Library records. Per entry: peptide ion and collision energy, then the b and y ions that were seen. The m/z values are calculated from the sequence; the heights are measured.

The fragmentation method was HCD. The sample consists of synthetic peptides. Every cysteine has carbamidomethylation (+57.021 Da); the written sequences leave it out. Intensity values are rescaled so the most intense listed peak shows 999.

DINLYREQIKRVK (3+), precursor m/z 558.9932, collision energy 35
```text
147.113  20 y1
229.118  90 b2
343.161  70 b3
402.282  20 y3
528.835  40 y8^2+
530.377  40 y4
610.367  270 y9^2+
643.461  30 y5
666.909  250 y10^2+
723.931  999 y11^2+
771.520  10 y6
```

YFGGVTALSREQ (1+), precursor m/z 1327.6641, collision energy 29
```text
432.220  130 y3
519.252  160 y4
524.250  80 b5
625.298  50 b6
632.336  70 y5
696.335  240 b7
703.373  170 y6
804.421  90 y7
809.419  240 b8
960.511  60 y9
1017.532  190 y10
1052.552  519 b10
1181.595  999 b11
```

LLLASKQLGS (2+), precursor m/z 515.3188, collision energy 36
```text
106.050  90 y1
163.071  110 y2
227.175  999 b2
340.259  100 b3
404.214  100 y4
532.309  160 y5
619.341  330 y6
690.378  450 y7
754.482  110 b7
803.462  340 y8
916.546  50 y9
```

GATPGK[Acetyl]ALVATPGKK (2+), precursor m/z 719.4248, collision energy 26
```text
147.113  30 y1
230.114  70 b3
429.282  100 y4
530.330  50 y5
554.293  10 b6
601.367  50 y6
604.872  999 y12^2+
625.330  30 b7
655.396  190 y13^2+
700.435  40 y7
738.414  10 b8
813.519  70 y8
837.483  20 b9
884.556  100 y9
1009.568  10 b11
1111.683  20 y11
1208.736  120 y12
```

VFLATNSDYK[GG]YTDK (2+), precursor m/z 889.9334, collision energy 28
```text
247.144  999 b2
360.228  529 b3
363.187  200 y3
431.265  120 b4
526.251  220 y4
624.281  60 y9^2+
674.804  160 y10^2+
710.323  200 y11^2+
766.865  330 y12^2+
768.389  180 y5
840.399  90 y13^2+
931.452  270 y6
1046.479  220 y7
1133.511  320 y8
1247.554  569 y9
1253.616  60 b10
1348.602  719 y10
1419.639  669 y11
1532.723  190 y12
```

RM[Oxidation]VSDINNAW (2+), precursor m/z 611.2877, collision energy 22
```text
205.097  430 y1
276.134  180 y2
359.681  20 b6^2+
390.177  30 y3
403.212  50 b3
416.703  70 b7^2+
473.724  769 b8^2+
490.244  30 b4
504.220  40 y4
509.243  999 b9^2+
605.271  80 b5
718.355  230 b6
832.398  240 b7
946.441  220 b8
1017.478  649 b9
```

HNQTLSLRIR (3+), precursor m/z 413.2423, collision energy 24
```text
175.119  120 y1
252.109  80 b2
429.780  40 y7^2+
475.762  40 b8^2+
493.809  280 y8^2+
550.830  999 y9^2+
```